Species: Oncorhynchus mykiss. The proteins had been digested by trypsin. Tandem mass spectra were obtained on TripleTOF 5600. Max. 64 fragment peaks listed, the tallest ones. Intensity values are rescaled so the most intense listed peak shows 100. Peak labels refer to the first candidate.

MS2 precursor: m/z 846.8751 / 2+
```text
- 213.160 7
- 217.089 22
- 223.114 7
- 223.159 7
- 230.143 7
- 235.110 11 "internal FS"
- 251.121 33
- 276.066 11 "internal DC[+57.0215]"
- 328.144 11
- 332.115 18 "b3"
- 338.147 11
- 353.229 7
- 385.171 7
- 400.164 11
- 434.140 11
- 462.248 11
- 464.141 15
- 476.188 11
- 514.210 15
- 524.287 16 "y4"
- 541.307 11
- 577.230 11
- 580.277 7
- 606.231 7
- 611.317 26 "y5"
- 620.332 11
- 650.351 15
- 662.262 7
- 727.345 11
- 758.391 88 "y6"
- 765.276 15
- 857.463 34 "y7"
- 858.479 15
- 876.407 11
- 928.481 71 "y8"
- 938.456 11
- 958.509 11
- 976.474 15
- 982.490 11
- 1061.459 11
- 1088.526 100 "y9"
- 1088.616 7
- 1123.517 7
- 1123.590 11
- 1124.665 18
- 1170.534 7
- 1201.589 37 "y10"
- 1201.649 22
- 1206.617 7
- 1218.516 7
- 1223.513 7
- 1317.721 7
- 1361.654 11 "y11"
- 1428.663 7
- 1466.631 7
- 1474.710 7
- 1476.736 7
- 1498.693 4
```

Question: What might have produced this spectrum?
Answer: {"SEDC[+57.0215]LC[+57.0215]AVFSSYVR": "secure, 99%"}